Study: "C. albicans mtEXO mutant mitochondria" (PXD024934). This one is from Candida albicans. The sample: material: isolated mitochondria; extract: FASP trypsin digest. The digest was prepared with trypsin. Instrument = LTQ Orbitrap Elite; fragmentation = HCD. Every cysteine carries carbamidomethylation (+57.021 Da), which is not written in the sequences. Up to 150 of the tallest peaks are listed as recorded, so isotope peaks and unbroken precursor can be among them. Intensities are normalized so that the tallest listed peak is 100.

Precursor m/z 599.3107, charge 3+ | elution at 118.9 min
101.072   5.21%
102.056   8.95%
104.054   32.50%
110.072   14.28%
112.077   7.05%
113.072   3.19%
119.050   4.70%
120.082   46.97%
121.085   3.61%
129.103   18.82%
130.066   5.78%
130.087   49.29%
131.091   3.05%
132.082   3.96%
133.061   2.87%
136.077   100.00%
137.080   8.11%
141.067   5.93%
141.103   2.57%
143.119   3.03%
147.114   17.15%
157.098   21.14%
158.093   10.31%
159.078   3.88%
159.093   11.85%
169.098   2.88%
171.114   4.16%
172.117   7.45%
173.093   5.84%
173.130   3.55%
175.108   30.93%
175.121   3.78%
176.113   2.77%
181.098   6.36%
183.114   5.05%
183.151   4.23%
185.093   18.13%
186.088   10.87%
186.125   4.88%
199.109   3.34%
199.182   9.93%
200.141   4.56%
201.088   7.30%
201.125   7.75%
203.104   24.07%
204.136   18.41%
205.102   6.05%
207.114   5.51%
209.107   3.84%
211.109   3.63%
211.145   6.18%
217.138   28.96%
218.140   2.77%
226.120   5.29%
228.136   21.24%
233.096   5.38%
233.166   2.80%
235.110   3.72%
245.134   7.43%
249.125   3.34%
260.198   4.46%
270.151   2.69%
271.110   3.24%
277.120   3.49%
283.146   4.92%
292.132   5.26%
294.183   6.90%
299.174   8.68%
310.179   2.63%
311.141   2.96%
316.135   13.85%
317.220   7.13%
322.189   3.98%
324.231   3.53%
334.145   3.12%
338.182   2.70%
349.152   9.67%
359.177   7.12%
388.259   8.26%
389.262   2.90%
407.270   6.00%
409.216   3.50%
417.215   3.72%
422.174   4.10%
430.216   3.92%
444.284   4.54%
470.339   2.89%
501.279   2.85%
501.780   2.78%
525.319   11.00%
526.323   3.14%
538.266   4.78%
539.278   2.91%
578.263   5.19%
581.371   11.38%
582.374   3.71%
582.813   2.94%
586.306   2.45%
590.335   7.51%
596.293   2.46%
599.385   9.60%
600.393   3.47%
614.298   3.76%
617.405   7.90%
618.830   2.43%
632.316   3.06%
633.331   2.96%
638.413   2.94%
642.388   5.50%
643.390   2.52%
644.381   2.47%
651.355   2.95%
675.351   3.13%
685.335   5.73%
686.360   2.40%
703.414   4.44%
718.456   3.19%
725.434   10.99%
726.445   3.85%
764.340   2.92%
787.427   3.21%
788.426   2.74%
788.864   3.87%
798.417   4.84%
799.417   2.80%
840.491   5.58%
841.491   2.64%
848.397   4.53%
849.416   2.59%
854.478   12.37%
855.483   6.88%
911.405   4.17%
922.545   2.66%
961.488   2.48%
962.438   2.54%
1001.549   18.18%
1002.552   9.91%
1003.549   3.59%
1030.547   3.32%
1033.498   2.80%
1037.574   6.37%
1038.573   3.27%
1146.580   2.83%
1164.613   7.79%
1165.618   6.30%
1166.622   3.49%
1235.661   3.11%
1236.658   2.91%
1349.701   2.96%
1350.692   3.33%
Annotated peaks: y1 +K (147.114), y2 +G (204.136), y3 +I (317.220), y4 +A (388.259), y5 +H (525.319), y7 +SL (725.434), y8 +E (854.478), y9 +F (1001.549), y9++ (501.279), y10 +Y (1164.613), y10++ (582.813), y11 +A (1235.661), y12 +N (1349.701), y12++ (675.351), b2 +TT (203.104), b3 +M (334.145), b6 +INA (632.316), y1-H2O (129.103), y1-NH3 (130.087), y2-H2O (186.125), b2-H2O (185.093), b3-H2O (316.135), b6-H2O (614.298), a2 (175.108), internal-IG-CO (143.119), internal-NA-CO (158.093), internal-IG (171.114), internal-SL-CO (173.130), internal-SL-H2O (183.114), internal-NA (186.088), internal-IN-CO (200.141), internal-SL (201.125), internal-TM-CO (205.102), internal-AY-CO (207.114), internal-HA (209.107), internal-MI-CO (217.138), internal-IN (228.136), internal-TM (233.096), internal-AY (235.110), internal-MI (245.134), internal-FE-CO (249.125), internal-FE (277.120), internal-YF-CO (283.146), internal-INA (299.174), internal-YF (311.141), internal-LHA (322.189), internal-SLH (338.182), internal-NAY (349.152), internal-MIN (359.177), internal-MINA (430.216), imm. E (102.056), imm. M (104.054), imm. H (110.072), imm. F (120.082), imm. Y (136.077), imm. F iso1 (121.085), y1-NH3 iso1 (131.091), imm. Y iso1 (137.080), a2 iso1 (176.113), internal-MI-CO iso1 (218.140), y4 iso1 (389.262), y9++ iso1 (501.780), y5 iso1 (526.323), y8 iso1 (855.483), y9 iso1 (1002.552), y9 iso2 (1003.549), y10 iso1 (1165.618), y10 iso2 (1166.622), y11 iso1 (1236.658)
Possible peptides:
- TTMINAYFESLHAIGK, 99%
Mods: none; Elemental formula: C81H126N20O24S; Calculated monoisotopic mass: 1794.8975 Da; Error: +7.1 ppm; Explained intensity: 67%; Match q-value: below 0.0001; Protein match: Mitochondrial 15S rRNA processing factor CCM1 (PPR4, A0A1D8PN34); Location: 542-557; Taxon: Candida albicans; Precursor neutral mass: 1794.910 Da; Stretches of unproven order: S10-L11